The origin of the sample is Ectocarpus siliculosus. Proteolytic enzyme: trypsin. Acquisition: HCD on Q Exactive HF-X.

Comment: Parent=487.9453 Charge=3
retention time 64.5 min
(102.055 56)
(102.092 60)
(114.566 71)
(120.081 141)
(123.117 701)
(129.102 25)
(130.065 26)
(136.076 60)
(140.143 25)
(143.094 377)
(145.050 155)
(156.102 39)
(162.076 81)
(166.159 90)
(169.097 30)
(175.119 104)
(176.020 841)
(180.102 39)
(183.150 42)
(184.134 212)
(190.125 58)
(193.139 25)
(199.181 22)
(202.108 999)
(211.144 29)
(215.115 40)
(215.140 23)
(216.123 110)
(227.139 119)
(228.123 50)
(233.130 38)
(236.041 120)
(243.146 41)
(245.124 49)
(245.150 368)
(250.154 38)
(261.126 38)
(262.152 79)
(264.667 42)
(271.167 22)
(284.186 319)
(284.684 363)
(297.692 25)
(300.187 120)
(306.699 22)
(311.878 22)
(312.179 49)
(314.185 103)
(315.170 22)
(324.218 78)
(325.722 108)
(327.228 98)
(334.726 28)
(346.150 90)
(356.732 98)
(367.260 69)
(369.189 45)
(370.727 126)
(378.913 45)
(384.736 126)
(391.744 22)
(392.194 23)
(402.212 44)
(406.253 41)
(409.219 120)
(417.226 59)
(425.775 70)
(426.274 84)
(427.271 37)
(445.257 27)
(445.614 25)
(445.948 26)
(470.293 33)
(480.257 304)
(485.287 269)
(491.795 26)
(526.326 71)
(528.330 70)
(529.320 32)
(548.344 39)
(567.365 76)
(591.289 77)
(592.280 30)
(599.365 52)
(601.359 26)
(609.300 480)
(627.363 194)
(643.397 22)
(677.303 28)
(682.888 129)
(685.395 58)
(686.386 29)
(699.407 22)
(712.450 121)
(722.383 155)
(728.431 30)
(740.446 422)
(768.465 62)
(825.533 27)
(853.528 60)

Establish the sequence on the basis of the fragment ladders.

A precursor at m/z 487.9453 with charge 3+ means a neutral mass of 1460.814 Da.

y ladder, starting at 19.018 for water plus a proton, read from the C-terminus:
y1 175.119: +156.101 = R
y2 262.152: +87.033 = S
y3 409.219: +147.067 = F
y4 480.257: +71.038 = A
y5 609.300: +129.043 = E
y6 722.383: +113.083 = L/I
From the end of the y ladder to the whole peptide (MH+): 739.44 = a gap that this step does not resolve

b series, N-terminal residue first, counted from a proton (1.007):
b2 261.126: +260.119 = a gap, perhaps L/I + M(+15.99), or P + Y
b3 417.226: +156.100 = R
b5 627.363: +210.137 = a gap, perhaps L/I + P
b6 740.446: +113.083 = L/I
b7 853.528: +113.082 = L/I

So far the sequence reads [260.119 Da]R[210.137 Da]LLEAFSR, with masses in place of the unread parts. Any L could be I.

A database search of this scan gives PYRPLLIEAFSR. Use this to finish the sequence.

Gap 260.119 -> PY (260.116)
Gap 210.137 -> PL (210.137)
Peptide mass: 1460.814 Da (calculated).

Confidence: firm, 99%
Marked peaks: {"y1": 175.119, "y2": 262.152, "y3": 409.219, "y4": 480.257, "y5": 609.300, "y6": 722.383, "y10(2+)": 601.359, "y11(2+)": 682.888, "b2": 261.126, "b3": 417.226, "b5": 627.363, "b5(2+)": 314.185, "b6": 740.446, "b6(2+)": 370.727, "b7": 853.528, "b7(2+)": 427.271, "b8(2+)": 491.795, "y2-NH3": 245.124, "y3-NH3": 392.194, "y5-H2O": 591.289, "y5-NH3": 592.280, "a2": 233.130, "a5": 599.365, "a6": 712.450, "a7": 825.533, "imm(E)": 102.055, "imm(F)": 120.081, "imm(Y)": 136.076}